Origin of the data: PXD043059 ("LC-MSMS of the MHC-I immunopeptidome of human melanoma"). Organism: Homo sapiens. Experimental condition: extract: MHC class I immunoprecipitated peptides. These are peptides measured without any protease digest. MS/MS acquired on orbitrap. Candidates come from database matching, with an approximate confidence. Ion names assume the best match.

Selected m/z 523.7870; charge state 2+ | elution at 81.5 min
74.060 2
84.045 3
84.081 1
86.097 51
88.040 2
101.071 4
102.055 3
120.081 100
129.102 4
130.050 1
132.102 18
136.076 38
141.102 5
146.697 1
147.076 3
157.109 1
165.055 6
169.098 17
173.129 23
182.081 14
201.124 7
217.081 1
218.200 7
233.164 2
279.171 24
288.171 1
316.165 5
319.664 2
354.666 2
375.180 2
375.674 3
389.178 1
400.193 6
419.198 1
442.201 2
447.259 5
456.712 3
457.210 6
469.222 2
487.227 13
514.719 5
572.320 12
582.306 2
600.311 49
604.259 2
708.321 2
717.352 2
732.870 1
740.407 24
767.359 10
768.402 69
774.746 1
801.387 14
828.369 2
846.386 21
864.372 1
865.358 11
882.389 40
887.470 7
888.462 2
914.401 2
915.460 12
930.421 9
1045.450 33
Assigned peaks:
- 132.10: y1 +L
- 279.17: y2 +F
- 447.26: y4 +PA
- 400.19: b3 +RQD
- 487.23: b4 +S
- 600.31: b5 +I
- 768.40: b7 +PA
- 582.31: b5-H2O
- 572.32: a5
- 740.41: a7
- 141.10: int PA-CO
- 169.10: int PA
- 173.13: int SI-CO
- 201.12: int SI
- 316.17: int PAF
- 84.05: imm(Q-NH3)
- 86.10: imm(L/I)
- 88.04: imm(D)
- 101.07: imm(Q)
- 120.08: imm(F)
ID: RQDSIPAFL
Est. probability: 99%
Monoisotopic mass: 1045.5556 Da
Cleavages seen: 5 of 8
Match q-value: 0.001
Protein match: Mitotic spindle assembly checkpoint protein MAD1 (MAD1L1, Q9Y6D9)
Location: 696-704
Taxon: Homo sapiens
Precursor neutral mass: 1045.559 Da